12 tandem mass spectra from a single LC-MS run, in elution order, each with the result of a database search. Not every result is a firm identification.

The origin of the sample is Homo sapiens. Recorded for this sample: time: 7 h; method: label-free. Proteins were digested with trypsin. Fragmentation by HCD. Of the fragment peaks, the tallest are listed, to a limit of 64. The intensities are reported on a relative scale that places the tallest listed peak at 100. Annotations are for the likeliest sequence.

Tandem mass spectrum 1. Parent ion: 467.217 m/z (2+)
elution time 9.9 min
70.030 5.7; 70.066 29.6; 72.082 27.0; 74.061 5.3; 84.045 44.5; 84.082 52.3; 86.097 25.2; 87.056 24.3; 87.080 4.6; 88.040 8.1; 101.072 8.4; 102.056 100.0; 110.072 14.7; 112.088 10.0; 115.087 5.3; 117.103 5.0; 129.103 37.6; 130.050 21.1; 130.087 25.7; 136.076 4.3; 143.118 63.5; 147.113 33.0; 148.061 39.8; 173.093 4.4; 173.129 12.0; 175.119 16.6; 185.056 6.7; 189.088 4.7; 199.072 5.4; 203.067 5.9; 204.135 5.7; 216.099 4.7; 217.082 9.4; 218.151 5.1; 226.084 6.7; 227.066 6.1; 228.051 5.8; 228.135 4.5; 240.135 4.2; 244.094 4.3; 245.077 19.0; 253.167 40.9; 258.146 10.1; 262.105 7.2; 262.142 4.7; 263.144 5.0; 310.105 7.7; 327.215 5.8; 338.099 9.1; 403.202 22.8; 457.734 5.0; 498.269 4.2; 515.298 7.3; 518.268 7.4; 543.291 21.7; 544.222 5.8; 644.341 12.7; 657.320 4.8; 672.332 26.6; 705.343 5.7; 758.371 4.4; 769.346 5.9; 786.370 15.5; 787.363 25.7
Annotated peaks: none
First choice: no peptide assigned

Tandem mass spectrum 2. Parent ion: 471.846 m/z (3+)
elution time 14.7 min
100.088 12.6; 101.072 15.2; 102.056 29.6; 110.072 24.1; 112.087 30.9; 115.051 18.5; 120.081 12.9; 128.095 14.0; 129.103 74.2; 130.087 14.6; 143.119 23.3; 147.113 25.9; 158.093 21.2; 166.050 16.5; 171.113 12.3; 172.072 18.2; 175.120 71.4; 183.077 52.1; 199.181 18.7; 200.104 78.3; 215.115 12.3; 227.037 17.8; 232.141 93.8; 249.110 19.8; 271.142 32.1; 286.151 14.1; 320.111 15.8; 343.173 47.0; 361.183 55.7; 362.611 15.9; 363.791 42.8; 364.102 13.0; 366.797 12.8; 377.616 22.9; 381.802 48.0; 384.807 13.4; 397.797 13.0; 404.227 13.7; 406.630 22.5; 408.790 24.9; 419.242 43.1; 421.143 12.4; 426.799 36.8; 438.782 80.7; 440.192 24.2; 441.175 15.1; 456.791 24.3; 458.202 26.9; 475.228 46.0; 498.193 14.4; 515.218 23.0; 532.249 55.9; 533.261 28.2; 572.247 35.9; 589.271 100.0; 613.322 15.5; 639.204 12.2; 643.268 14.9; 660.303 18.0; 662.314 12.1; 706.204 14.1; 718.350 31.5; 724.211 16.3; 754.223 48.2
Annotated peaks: y1 +R at 175.120; y2 +G at 232.141; y3 +E at 361.183; y4 +N at 475.228; y5 +G at 532.249; y6 +G at 589.271; y7 +A at 660.303; y11+++ at 381.802; b2 +AQ at 200.104; b3 +A at 271.142; b7 at 754.223; y1-NH3 at 158.093; y2-NH3 at 215.115; y3-H2O at 343.173; y4-NH3 at 458.202; y5-NH3 at 515.218; y6-NH3 at 572.247; b2-NH3 at 183.077; internal-GG at 115.051; internal-AV-CO at 143.119; internal-AV at 171.113; internal-GN at 172.072; immonium Q at 101.072; immonium E at 102.056; immonium R-NH3 at 112.087
First choice: AQAVSEDAGGNEGR with an iron(III) ion in place of three protons (+52.911 Da); the site is not settled
How sure: 0.90
Protein match: Eukaryotic translation initiation factor 3 subunit B (EIF3B, P55884)

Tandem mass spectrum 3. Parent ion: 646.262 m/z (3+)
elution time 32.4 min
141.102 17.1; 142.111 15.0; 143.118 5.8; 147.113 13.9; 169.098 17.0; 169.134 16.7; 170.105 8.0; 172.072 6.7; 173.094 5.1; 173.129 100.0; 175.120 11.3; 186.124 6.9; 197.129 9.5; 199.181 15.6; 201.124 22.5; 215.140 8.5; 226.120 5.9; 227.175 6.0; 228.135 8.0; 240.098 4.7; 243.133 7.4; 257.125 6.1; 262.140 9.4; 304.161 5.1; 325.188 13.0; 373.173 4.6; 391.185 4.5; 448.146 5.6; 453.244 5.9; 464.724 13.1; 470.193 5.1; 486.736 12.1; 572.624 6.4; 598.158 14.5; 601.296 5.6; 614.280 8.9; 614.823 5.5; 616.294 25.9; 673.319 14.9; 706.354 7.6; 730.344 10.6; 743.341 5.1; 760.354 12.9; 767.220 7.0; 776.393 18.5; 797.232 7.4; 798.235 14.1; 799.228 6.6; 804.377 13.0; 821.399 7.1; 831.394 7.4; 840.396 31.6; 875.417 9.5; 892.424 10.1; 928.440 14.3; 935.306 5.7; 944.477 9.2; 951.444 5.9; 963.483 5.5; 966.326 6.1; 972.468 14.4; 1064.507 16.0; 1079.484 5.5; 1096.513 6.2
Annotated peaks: y1 +K at 147.113; y2 +D at 262.140; y3 +E at 391.185; y5 +PQ at 616.294; y7 +ST at 804.377; y8 +A at 875.417; y9 +P at 972.468; y9++ at 486.736; b2 +SL at 201.124; b8 at 797.232; y3-H2O at 373.173; a2 at 173.129; internal-PQED at 470.193
First choice: SLNGGDEAPAPASTPQEDK and an iron(III) ion in place of three protons (+52.911 Da), position not fixed by the fragments
How sure: 0.90
Protein match: Differentially expressed in FDCP 6 homolog (DEF6, Q9H4E7)

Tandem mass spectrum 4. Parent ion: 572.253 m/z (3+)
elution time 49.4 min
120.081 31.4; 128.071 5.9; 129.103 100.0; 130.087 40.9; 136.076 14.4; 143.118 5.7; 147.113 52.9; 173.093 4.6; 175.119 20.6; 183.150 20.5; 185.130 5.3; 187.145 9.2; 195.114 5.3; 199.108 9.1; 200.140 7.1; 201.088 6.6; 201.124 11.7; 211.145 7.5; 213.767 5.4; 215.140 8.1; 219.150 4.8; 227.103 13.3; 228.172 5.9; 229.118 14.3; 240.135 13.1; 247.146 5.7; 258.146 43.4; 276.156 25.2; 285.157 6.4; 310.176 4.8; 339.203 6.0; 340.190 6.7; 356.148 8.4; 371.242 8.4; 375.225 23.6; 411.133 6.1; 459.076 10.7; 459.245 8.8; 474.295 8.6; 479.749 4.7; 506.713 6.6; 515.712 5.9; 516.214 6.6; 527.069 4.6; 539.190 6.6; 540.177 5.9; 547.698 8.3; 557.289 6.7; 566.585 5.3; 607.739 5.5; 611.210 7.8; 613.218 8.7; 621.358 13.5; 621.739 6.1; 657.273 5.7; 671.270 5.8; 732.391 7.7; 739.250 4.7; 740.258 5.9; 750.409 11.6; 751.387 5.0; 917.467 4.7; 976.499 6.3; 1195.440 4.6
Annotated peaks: y1 +K at 147.113; y2 +E at 276.156; y3 +V at 375.225; y4 +V at 474.295; y5 +F at 621.358; y6 +E at 750.409; y8 +PE at 976.499; b2 +KV at 228.172; b5 +EEA at 557.289; b6 +E[+52.9115] at 739.250; b9++ +PEE at 547.698; y1-H2O at 129.103; y1-NH3 at 130.087; y2-H2O at 258.146; y6-H2O at 732.391; y8-H2O++ at 479.749; b2-NH3 at 211.145; b3-H2O at 339.203; b3-NH3 at 340.190; b9-NH3++ at 539.190; p-NH3+++ at 566.585; internal-EA-CO at 173.093; internal-PE-CO at 199.108; internal-EA at 201.088; internal-VE-CO at 201.124; internal-FV-CO at 219.150; internal-PE at 227.103; internal-VE at 229.118; internal-FV at 247.146; internal-PEE at 356.148; immonium F at 120.081
First choice: KVEEAEPEEFVVEK plus an iron(III) ion in place of three protons (+52.911 Da), site not determined
How sure: 0.90
Protein match: Chromobox protein homolog 3 (CBX3, Q13185)

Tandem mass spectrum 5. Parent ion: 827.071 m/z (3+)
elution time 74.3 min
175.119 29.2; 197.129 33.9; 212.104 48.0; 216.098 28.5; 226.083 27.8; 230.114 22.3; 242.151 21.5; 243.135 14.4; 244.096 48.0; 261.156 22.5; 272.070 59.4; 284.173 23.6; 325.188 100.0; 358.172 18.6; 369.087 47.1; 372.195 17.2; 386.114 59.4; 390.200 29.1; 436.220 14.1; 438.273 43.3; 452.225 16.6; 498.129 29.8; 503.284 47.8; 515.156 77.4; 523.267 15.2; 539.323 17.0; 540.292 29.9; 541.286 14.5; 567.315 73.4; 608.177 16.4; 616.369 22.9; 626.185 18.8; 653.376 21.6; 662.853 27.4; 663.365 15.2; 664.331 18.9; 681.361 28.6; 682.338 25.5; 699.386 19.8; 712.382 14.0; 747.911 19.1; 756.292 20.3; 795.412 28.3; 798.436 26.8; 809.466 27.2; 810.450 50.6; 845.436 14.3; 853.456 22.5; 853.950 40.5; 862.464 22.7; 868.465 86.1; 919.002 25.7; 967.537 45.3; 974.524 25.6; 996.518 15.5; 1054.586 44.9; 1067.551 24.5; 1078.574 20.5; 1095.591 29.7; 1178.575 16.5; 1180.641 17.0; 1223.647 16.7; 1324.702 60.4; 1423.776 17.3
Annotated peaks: y2 +HK at 284.173; y4 +QQ at 540.292; y5 +I at 653.376; y7 +SQ at 868.465; y8 +V at 967.537; y9 +Q at 1095.591; y10 +Q at 1223.647; y11 +T at 1324.702; y11++ at 662.853; y12 +V at 1423.776; y12++ at 712.382; y13++ +A at 747.911; y14++ +T at 798.436; y15++ +Q at 862.464; y16++ +L at 919.002; b2 +C[+57.0215]Q[-17.0265] at 272.070; b3 +N at 386.114; b4 +E at 515.156; b6 +QL at 756.292; y4-NH3 at 523.267; y9-NH3 at 1078.574; y15-H2O++ at 853.456; y15-NH3++ at 853.950; y17-NH3++ at 974.524; b3-NH3 at 369.087; b4-NH3 at 498.129; b5-NH3 at 626.185; internal-QT-H2O at 212.104; internal-SQ at 216.098; internal-Q[-17.0265]N at 226.083; internal-QT at 230.114; internal-QL at 242.151; internal-NE at 244.096; internal-TQQ at 358.172
First choice: C[+57.0215]Q[-17.0265]NEQLQTAVTQQVSQIQQHK
How sure: 0.60
Alternative assignments: C[+57.0215]QN[-17.0265]EQLQTAVTQQVSQIQQHK (0.15); other (0.25)
Positional isomers that this scan does not fully resolve.

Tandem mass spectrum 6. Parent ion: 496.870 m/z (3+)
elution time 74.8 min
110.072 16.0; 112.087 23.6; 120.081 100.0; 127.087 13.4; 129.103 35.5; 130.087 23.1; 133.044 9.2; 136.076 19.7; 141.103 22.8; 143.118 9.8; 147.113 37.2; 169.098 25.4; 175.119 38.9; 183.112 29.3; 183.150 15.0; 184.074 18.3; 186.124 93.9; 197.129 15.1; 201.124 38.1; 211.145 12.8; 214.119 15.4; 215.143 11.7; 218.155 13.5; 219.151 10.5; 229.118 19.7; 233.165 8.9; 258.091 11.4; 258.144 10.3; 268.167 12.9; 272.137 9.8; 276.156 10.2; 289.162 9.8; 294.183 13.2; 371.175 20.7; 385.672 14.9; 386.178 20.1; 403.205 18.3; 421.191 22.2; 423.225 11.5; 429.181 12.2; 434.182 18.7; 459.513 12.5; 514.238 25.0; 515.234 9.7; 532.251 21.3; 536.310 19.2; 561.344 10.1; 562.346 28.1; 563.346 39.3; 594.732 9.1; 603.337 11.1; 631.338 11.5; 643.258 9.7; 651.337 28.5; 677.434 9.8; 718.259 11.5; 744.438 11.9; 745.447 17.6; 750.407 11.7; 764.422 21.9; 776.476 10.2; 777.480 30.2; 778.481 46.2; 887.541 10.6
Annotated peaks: y1 +R at 175.119; y2 +N at 289.162; y3 +N at 403.205; b2 +LP at 211.145; b3 +C[+57.0215] at 371.175; y2-NH3 at 272.137; y3-NH3 at 386.178; a2 at 183.150; immonium R-NH3 at 112.087; immonium F at 120.081; immonium C(cam) at 133.044
First choice: LPC[+57.0215]IFIC[+57.0215]ENNR + an iron(III) ion in place of three protons (+52.911 Da) (site open)
How sure: 0.75
Alternative assignments: other (0.25)

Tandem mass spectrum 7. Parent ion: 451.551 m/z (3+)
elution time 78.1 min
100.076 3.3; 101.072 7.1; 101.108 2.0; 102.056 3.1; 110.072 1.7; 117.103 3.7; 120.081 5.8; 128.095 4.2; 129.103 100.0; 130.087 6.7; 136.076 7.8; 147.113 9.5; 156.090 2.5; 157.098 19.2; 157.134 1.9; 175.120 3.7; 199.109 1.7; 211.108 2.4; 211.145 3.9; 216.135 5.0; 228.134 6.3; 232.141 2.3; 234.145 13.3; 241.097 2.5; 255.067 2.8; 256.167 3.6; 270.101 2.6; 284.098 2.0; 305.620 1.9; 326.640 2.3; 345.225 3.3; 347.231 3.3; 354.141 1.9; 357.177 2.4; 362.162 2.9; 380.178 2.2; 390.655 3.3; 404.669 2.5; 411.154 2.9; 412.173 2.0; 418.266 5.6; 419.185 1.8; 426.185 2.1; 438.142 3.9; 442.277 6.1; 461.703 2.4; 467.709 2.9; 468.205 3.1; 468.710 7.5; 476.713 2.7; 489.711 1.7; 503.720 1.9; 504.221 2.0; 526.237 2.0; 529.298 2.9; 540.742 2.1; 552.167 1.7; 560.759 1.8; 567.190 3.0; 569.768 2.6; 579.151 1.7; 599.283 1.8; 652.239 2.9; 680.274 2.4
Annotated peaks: y1 +K at 147.113; y2 +S at 234.145; y3 +I at 347.231; y4 +A at 418.266; b2 +GV at 157.098; b3 +V at 256.167; y1-NH3 at 130.087; y2-H2O at 216.135; y5-NH3 at 529.298; a2 at 129.103; internal-VQ at 228.134; internal-QE[+52.9115]LQ at 552.167; immonium Q at 101.072; immonium K at 101.108
First choice: GVVQELQQAISK and an iron(III) ion in place of three protons (+52.911 Da), position not fixed by the fragments
How sure: 0.90
Protein match: Elongation factor 1-delta (EEF1D, P29692)

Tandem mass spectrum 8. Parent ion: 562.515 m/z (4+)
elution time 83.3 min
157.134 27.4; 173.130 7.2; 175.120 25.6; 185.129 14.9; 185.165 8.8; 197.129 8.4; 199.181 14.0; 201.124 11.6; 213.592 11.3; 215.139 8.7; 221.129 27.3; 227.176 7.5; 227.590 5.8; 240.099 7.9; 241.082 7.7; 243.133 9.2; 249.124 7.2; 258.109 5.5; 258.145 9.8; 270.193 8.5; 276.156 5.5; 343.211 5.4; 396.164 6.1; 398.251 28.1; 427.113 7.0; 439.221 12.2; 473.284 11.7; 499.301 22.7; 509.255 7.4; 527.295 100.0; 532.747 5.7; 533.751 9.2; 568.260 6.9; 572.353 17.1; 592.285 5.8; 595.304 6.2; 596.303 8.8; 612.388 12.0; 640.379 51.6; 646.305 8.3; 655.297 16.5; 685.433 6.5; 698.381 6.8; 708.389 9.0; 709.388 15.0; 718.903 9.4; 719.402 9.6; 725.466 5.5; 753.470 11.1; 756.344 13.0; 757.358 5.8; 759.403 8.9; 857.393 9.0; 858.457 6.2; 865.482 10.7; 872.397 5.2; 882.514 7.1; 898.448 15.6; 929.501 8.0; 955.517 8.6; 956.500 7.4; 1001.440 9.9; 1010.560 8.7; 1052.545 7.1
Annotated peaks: none
First choice: no confident match

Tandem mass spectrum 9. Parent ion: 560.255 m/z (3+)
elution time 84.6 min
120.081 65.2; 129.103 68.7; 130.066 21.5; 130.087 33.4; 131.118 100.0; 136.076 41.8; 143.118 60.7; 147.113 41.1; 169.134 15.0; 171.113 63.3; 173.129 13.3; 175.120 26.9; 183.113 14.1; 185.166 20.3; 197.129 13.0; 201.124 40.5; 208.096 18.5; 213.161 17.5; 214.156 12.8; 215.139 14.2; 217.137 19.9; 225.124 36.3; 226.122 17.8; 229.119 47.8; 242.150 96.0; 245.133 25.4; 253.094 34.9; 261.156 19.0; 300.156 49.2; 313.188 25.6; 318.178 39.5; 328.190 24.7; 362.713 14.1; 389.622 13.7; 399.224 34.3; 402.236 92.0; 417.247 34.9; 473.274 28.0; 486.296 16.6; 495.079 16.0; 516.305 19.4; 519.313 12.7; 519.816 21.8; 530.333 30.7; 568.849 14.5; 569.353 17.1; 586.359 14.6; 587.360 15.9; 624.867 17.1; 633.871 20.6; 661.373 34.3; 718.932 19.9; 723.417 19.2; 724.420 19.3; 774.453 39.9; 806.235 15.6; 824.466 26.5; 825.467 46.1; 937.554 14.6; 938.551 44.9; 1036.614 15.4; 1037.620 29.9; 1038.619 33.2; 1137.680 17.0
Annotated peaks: y1 +K at 147.113; y2 +N at 261.156; y3 +G at 318.178; y4 +V at 417.247; y5 +L at 530.333; y6 +M at 661.373; y7 +I at 774.453; b2 +DH at 253.094; b7 at 806.235; y1-H2O at 129.103; y1-NH3 at 130.087
First choice: DHADSNIVIMLVGNK and an iron(III) ion in place of three protons (+52.911 Da), position not fixed by the fragments
How sure: 0.90

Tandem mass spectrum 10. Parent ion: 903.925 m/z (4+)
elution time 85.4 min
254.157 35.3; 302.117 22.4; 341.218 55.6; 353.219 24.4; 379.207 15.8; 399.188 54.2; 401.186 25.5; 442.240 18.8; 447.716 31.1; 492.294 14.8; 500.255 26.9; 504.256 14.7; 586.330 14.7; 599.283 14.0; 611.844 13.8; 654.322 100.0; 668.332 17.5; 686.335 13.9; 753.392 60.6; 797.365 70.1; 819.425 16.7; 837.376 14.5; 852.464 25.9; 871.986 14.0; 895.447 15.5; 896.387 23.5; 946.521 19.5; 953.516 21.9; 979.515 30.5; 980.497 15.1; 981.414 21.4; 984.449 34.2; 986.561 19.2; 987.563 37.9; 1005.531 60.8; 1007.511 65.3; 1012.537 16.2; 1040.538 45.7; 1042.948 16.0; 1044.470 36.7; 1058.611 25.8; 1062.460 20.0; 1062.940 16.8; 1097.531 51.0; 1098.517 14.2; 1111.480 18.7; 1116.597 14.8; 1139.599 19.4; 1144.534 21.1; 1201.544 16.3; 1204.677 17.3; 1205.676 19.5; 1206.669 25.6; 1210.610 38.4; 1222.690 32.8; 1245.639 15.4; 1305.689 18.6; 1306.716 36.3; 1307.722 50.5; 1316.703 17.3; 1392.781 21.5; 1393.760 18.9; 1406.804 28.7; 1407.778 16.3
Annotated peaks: y4 at 442.240; y6 +PD at 654.322; y7 +V at 753.392; y8 +V at 852.464; y9 +T at 953.516; y10 +S at 1040.538; y11 +V at 1139.599; b2 +RP at 254.157; b6 at 797.365; b6++ at 399.188; b7++ +P at 447.716; b8 +L at 1007.511; b8++ at 504.256; y16-NH3++ at 819.425; b10-NH3 at 1144.534; a8 at 979.515; internal-VPGV at 353.219
First choice: RPHDYQPLPGMSENPSVYVPGVVSTVVPDSAHK with an iron(III) ion in place of three protons (+52.911 Da); the site is not settled
How sure: 0.40
Alternative assignments: other (0.60)

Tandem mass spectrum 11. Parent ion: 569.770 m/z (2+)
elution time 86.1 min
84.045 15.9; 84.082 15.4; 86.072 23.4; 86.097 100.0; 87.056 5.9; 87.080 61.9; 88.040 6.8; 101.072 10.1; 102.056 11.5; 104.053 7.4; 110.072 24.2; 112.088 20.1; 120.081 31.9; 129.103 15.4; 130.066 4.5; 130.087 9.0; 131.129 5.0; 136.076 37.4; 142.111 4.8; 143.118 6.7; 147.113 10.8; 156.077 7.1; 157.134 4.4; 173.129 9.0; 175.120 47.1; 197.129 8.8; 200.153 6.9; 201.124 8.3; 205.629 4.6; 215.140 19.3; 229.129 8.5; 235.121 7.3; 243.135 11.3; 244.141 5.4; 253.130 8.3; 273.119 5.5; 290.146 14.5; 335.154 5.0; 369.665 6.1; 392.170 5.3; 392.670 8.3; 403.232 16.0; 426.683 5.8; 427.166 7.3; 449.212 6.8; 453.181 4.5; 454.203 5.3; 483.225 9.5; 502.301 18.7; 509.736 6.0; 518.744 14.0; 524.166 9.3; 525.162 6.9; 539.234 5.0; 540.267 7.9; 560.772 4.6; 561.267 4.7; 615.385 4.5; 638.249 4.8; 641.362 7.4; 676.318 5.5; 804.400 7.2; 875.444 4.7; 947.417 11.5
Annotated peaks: y1 +R at 175.120; y2 +D at 290.146; y3 +L at 403.232; y4 +V at 502.301; y5 +L at 615.385; y6++ +D[+52.9115] at 392.170; b2 +EI at 243.135; y2-NH3 at 273.119; a1 at 102.056; a2 at 215.140; p-H2O++ at 560.772; immonium E-H2O at 84.045; immonium L/I at 86.097; immonium D at 88.040; immonium R-NH3 at 112.088
First choice: EIIDLVLDR and an iron(III) ion in place of three protons (+52.911 Da), position not fixed by the fragments
How sure: 0.90

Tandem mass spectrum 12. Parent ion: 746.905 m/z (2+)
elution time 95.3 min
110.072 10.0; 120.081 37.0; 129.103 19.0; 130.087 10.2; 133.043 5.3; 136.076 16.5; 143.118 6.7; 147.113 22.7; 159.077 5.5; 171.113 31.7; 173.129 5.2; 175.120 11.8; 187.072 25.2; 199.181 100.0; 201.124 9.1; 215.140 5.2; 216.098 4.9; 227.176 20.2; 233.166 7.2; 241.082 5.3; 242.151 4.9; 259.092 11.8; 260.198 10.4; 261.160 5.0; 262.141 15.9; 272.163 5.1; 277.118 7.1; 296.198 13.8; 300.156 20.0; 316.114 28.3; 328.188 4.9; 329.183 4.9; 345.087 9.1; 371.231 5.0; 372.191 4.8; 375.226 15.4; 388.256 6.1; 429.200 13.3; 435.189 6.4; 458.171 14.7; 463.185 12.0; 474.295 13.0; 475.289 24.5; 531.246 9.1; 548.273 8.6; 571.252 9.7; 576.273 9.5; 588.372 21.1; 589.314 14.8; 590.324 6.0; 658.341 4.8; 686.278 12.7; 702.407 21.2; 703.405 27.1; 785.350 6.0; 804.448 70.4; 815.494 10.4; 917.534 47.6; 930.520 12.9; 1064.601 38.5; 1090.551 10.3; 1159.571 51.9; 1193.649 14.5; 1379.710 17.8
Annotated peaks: y1 +K at 147.113; y2 +L at 260.198; y3 +Q at 388.256; y4 +S at 475.289; y5 +L at 588.372; y6 +D at 703.405; y7 +T at 804.448; y8 +L at 917.534; y9 +F at 1064.601; y10 +E at 1193.649; y12 +GE at 1379.710; b2 +IG at 171.113; b3 +E at 300.156; b4 +E at 429.200; b5 +F at 576.273; y1-H2O at 129.103; y1-NH3 at 130.087; y3-NH3 at 371.231; a2 at 143.118; a3 at 272.163; a5 at 548.273; internal-GE-CO at 159.077; internal-LS-CO at 173.129; internal-GE at 187.072; internal-LS at 201.124; internal-LT at 215.140; internal-SQ at 216.098; internal-FL-CO at 233.166; internal-EE-H2O at 241.082; internal-QL at 242.151; internal-EE at 259.092; internal-FL at 261.160; internal-EF at 277.118; internal-GEE at 316.114; internal-LSQ at 329.183; internal-GEEF at 463.185; immonium F at 120.081
First choice: IGEEFLTDLSQLK
How sure: 0.90
Mods: none
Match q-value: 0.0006
Protein match: Glycogen phosphorylase, brain form (PYGB, P11216)